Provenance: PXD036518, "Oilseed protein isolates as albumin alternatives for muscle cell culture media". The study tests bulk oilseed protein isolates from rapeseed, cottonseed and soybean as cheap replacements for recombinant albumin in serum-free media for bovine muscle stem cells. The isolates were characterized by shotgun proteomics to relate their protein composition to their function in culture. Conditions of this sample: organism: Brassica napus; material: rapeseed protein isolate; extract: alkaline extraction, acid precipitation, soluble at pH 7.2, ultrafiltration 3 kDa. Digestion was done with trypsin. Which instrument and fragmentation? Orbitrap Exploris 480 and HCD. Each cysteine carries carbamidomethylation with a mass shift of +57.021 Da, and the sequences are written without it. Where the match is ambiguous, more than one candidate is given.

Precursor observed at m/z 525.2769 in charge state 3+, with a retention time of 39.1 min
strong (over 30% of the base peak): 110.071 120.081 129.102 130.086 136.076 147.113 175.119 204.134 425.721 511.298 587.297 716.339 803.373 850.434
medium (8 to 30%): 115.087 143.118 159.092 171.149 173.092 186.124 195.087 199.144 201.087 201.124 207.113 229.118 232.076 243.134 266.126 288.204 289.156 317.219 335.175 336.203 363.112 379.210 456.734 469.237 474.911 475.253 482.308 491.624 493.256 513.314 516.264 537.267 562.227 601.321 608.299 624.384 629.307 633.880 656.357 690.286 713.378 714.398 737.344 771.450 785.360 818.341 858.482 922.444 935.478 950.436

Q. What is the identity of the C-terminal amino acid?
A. Lysine, K.

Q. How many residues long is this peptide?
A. 14 residues long.

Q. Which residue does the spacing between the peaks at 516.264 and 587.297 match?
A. A difference of 71.033 is observed; it matches alanine (A), residue mass 71.037.

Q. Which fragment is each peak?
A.
147.113,y1
317.219,y3
511.298,y5
624.384,y6
771.450,y7
858.482,y8
516.264,b4
587.297,b5
716.339,b6
803.373,b7
950.436,b8
629.307,b11++
129.102,y1-H2O
130.086,y1-NH3
713.378,y13-NH3++
785.360,b7-H2O
922.444,a8
266.126,int(GHA)
379.210,int(LGHA)
110.071,immonium H
120.081,immonium F

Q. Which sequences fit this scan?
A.
1) MREVAESFLGHAVK - 0.99

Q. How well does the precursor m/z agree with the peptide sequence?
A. That is an error of +0.4 ppm, since the calculated m/z is 525.2767.

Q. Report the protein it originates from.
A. Heat shock 70 kDa protein (HID58_095012, A0ABQ7X7M5, Brassica napus), residues 130 to 143; number of other genes with the same peptide: 2.